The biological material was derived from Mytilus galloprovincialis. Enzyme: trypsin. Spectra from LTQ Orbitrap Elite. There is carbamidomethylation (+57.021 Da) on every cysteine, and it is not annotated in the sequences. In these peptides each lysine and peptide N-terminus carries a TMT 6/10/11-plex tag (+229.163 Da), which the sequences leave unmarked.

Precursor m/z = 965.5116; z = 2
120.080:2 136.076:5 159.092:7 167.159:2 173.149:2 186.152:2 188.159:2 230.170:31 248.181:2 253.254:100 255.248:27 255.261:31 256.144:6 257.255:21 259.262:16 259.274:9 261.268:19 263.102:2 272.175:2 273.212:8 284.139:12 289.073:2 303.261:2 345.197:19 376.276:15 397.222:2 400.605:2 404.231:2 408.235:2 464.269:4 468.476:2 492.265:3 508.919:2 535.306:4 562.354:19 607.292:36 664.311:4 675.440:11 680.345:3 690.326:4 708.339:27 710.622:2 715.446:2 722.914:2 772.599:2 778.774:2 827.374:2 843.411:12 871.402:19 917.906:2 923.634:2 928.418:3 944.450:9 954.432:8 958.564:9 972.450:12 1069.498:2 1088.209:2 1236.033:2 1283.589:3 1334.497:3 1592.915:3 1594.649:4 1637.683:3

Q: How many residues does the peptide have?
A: A total of 11 residues.

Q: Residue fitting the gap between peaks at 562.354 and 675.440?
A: A gap of 113.086 fits leucine or isoleucine (L/I), residue mass 113.084.

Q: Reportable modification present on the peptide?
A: Yes (deamidation on N1).

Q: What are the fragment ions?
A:
376.276	y(1) +K
562.354	y(2) +W
675.440	y(3) +L
958.564	y(5) +PW
345.197	b(1) +N[+0.9840]
492.265	b(2) +F
607.292	b(3) +D
708.339	b(4) +T
871.402	b(5) +Y
972.450	b(6) +T
1069.498	b(7) +P
690.326	b(4)-18
954.432	b(6)-18
464.269	a(2)
680.345	a(4)
843.411	a(5)
944.450	a(6)
397.222	int(PWL)
120.080	imm F
136.076	imm Y
159.092	imm W
230.170	intact tag

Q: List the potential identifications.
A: N[+0.9840]FDTYTPWLWK
Probability: 99%
Alternatives: none

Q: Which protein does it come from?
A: Metalloendopeptidase (MGAL_10B089820, A0A8B6E910), residues 146 to 156.